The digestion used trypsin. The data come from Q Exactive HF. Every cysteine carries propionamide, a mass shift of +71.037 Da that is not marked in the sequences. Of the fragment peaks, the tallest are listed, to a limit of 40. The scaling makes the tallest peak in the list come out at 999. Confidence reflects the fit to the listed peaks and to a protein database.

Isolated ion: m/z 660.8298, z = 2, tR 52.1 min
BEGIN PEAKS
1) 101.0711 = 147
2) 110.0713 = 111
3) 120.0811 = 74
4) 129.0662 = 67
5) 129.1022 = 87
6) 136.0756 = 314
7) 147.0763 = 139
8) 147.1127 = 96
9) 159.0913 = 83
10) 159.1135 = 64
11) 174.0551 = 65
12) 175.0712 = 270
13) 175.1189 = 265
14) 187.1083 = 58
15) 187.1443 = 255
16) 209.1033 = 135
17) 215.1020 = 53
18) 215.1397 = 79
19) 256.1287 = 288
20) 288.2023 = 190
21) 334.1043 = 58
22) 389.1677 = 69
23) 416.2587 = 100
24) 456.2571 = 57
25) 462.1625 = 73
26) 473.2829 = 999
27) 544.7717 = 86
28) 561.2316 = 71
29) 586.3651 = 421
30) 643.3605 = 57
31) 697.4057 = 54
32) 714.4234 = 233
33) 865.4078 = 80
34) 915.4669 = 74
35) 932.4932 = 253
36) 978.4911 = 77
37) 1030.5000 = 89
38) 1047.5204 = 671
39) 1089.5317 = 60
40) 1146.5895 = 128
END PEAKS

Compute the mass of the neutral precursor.
A neutral mass of 1319.645 Da follows from (m/z − 1.00728) × 2.

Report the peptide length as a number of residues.
Peptide length = 11 residues.

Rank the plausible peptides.
* SSVDW[+31.9898]QIGQLR (0.90)

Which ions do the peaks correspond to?
101.0711 [immonium Q], 147.0763 [a2], 159.0913 [immonium W], 159.1135 [internal-SV-CO], 175.0712 [b2], 175.1189 [y1], 187.1083 [internal-SV], 215.1020 [internal-VD], 256.1287 [b3-H2O], 288.2023 [y2], 334.1043 [internal-DW[+31.9898]], 389.1677 [b4], 416.2587 [y3], 456.2571 [y4-NH3], 462.1625 [internal-DW[+31.9898]Q], 473.2829 [y4], 561.2316 [internal-VDW[+31.9898]Q], 586.3651 [y5], 714.4234 [y6], 915.4669 [y7-NH3], 932.4932 [y7], 1030.5000 [y8-NH3], 1047.5204 [y8], 1146.5895 [y9]

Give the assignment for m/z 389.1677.
m/z 389.1677 corresponds to b4, i.e. the first 4 residues (SSVD), charge 1+.

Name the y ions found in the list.
y1, y2, y3, y4, y5, y6, y7, y8 and y9.

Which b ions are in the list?
b2 and b4.

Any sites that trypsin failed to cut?
The peptide contains none.